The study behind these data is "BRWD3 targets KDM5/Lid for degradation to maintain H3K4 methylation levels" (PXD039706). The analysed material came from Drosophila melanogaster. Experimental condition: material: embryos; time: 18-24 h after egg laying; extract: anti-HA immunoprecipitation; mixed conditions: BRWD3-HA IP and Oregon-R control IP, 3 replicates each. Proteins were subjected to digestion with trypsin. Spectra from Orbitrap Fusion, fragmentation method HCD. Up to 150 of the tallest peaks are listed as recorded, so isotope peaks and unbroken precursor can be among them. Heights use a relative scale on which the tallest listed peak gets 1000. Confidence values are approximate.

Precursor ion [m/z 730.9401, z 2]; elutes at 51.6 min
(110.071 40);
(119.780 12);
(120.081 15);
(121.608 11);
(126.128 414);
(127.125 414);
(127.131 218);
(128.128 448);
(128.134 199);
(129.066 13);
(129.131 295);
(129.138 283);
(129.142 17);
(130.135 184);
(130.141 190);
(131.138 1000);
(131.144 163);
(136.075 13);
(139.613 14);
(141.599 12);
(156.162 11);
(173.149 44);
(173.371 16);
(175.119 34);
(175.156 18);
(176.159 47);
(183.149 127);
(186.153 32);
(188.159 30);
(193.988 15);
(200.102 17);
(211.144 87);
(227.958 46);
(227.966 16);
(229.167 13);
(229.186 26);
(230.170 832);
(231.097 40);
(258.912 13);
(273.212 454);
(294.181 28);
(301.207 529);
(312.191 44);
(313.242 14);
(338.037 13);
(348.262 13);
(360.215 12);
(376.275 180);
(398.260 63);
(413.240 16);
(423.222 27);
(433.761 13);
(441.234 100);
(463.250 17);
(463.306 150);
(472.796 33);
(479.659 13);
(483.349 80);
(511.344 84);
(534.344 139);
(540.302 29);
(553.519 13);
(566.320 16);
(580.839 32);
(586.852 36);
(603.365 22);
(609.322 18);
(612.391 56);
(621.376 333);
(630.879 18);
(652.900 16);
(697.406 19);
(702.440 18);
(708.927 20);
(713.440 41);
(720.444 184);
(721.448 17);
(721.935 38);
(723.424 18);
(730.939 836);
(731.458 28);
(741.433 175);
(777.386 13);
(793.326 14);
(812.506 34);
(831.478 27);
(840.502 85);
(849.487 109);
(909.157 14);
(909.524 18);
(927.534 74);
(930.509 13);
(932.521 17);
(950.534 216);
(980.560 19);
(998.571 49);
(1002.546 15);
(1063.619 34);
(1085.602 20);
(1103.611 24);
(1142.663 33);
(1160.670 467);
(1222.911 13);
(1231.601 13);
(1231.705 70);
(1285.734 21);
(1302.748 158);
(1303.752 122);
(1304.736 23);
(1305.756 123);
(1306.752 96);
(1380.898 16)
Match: [TMT6plex]-APITEVSASK[TMT6plex]
How sure: 0.99
Modifications: a TMT 6/10/11-plex tag on the N-terminus and a TMT 6/10/11-plex tag on K10; Error: +0.3 ppm; Explained intensity: 86%; Bond coverage: 9 of 9; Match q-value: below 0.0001; Protein match: Protein 4.1 homolog (cora, Q9V8R9); Residues: 1107-1116; Organism: Drosophila melanogaster
Assignments: 376.275 [y1], 463.306 [y2], 534.344 [y3], 621.376 [y4], 720.444 [y5], 849.487 [y6], 950.534 [y7], 1063.619 [y8], 1160.670 [y9], 580.839 [y9++], 301.207 [b1], 398.260 [b2], 511.344 [b3], 612.391 [b4], 741.433 [b5], 840.502 [b6], 927.534 [b7], 998.571 [b8], 1085.602 [b9], 603.365 [y4-H2O], 702.440 [y5-H2O], 831.478 [y6-H2O], 932.521 [y7-H2O], 1142.663 [y9-H2O], 723.424 [b5-H2O], 909.524 [b7-H2O], 980.560 [b8-H2O], 273.212 [a1], 483.349 [a3], 713.440 [a5], 812.506 [a6], 721.935 [prec-H2O++], 730.939 [prec++], 183.149 [int. PI-CO], 211.144 [int. PI], 231.097 [int. TE], 294.181 [int. PIT-H2O], 312.191 [int. PIT], 441.234 [int. PITE], 540.302 [int. PITEV], 230.170 [tag ion], 126.128 [tag reporter], 127.125 [tag reporter], 127.131 [tag reporter], 128.128 [tag reporter], 128.134 [tag reporter], 129.131 [tag reporter], 129.138 [tag reporter], 129.142 [tag reporter], 130.135 [tag reporter], 130.141 [tag reporter], 131.138 [tag reporter], 131.144 [tag reporter], 721.448 [y5 M+1]